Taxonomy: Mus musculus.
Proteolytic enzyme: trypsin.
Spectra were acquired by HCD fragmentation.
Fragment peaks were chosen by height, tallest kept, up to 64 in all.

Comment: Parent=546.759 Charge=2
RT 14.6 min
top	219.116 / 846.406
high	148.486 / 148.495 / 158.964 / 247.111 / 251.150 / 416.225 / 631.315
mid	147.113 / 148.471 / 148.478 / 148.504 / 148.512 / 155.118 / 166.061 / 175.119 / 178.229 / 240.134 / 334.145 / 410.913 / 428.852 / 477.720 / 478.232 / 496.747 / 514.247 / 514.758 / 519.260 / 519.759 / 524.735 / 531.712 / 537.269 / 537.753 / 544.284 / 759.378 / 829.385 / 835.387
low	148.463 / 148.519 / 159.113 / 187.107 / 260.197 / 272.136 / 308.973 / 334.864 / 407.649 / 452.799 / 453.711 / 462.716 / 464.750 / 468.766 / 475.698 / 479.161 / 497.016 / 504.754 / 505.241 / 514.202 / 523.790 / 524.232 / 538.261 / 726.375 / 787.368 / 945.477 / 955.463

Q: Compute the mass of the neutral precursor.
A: (m/z − 1.00728) × 2 = 1091.503 Da.

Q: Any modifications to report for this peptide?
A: Yes: oxidation on M1.

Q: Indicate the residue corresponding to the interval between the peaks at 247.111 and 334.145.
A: A gap of 87.034 fits serine (S), residue mass 87.032.

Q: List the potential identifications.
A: M[Oxidation]VSQSQPGSR
Reliability: confident

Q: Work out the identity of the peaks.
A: internal-VS-CO at 159.113, y(1) at 175.119, internal-VS at 187.107, a(2) at 219.116, b(2) at 247.111, b(3) at 334.145, y(4) at 416.225, p-CH4SO^2+ at 514.758, p-H2O^2+ at 537.753, y(5) at 544.284, y(6) at 631.315, y(7) at 759.378, y(8)-NH3 at 829.385, y(8) at 846.406, y(9) at 945.477